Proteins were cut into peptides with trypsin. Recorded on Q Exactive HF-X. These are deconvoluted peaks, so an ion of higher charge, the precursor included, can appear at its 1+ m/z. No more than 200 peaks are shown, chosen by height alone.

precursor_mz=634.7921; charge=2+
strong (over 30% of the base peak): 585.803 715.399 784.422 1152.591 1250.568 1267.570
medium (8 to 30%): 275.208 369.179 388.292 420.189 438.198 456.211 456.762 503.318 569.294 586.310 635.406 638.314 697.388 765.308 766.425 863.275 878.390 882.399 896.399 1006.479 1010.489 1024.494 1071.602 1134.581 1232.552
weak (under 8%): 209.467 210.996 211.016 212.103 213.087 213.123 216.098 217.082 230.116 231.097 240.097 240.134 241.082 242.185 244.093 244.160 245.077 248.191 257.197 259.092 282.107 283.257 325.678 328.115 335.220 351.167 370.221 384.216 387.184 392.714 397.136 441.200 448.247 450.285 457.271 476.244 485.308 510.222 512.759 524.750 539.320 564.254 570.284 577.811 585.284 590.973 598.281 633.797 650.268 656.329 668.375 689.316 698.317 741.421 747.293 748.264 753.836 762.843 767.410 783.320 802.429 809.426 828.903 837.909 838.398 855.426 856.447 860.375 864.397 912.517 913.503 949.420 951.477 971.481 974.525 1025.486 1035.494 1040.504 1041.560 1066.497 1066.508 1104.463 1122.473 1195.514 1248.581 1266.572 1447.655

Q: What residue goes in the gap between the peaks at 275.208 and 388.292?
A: Taking the difference yields 113.084, in agreement with leucine or isoleucine (L/I), residue mass 113.084.

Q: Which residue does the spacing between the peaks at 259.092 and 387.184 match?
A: The difference is 128.092, which corresponds to lysine (K), residue mass 128.095.

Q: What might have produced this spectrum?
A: EEKS[Phospho]PDDLKK - 0.99

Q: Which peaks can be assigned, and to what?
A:
- y2, 275.208
- y3, 388.292
- y4, 503.318
- y6, 715.399
- y7, 882.399
- y8, 1010.489
- b2, 259.092
- b3, 387.184
- b9, 1122.473
- y2-H2O, 257.197
- y4-H2O, 485.308
- y6-H2O, 697.388
- y7-H3PO4, 784.422
- y7-H2O, 864.397
- y7-H3PO4++, 392.714
- y8-H3PO4, 912.517
- y8-H3PO4++, 456.762
- y9-H3PO4, 1041.560
- b2-H2O, 241.082
- b3-H2O, 369.179
- b4-H3PO4, 456.211
- b6-H2O, 748.264
- b7-H3PO4, 783.320
- b7-H2O, 863.275
- b8-H3PO4, 896.399
- b9-H3PO4, 1024.494
- b9-H2O, 1104.463
- a2, 231.097
- precursor-H3PO4++, 585.803
- int PDD, 328.115
- int PDDL, 441.200
- int PDDLK, 569.294

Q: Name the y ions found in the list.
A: y2, y3, y4, y6, y7 and y8.

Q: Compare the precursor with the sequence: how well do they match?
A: Calculated m/z 634.7921 implies an error of -0.1 ppm.